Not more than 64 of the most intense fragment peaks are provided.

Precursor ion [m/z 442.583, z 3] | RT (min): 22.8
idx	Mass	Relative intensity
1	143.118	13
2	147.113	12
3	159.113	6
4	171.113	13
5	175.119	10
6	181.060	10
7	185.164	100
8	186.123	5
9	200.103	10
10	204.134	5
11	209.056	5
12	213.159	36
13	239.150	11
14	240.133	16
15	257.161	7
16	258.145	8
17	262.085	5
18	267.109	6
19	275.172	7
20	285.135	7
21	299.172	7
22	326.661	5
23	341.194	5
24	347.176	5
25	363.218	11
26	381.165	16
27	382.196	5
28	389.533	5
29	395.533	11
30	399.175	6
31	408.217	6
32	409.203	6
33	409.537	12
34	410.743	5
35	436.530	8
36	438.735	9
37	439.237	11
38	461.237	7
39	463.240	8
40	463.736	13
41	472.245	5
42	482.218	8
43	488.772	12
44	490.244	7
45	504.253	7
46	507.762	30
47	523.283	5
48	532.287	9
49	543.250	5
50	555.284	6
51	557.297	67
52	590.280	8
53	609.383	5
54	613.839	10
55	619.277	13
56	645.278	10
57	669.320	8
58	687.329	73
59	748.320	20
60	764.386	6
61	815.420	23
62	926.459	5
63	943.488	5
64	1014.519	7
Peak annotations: y1 +K (147.113), y2 +Q (275.172), y4 +GE (461.237), y5 +E (590.280), y6 +P (687.329), y7 +K (815.420), y7++ (408.217), y8 +Q (943.488), y8++ (472.245), y9 +A (1014.519), y9++ (507.762), y10++ +V (557.297), y11++ +I (613.839), b2 +VI (213.159), y2-H2O (257.161), y2-NH3 (258.145), y6-H2O (669.320), y8-NH3 (926.459), y8-H2O++ (463.240), y8-NH3++ (463.736), a2 (185.164), internal VA-CO (143.118), internal VA (171.113), internal AQ (200.103), internal VAQ (299.172)
Sequence: VIVAQKPEGEQK, 99%
Mods: none
Theoretical neutral mass: 1324.7351 Da
Precursor neutral mass: 1324.727 Da
Order not fixed by the main ion series: G9-E10

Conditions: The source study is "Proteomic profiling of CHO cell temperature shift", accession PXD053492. The sample is from Cricetulus griseus. Recorded for this sample: strain: CHO-K1 (monoclonal antibody producing); material: cells; medium: SFM-II; treatment: 37 °C (no shift). Digestion of the proteins employed trypsin. The mass spectrometer used was Orbitrap Eclipse, with HCD as the fragmentation method.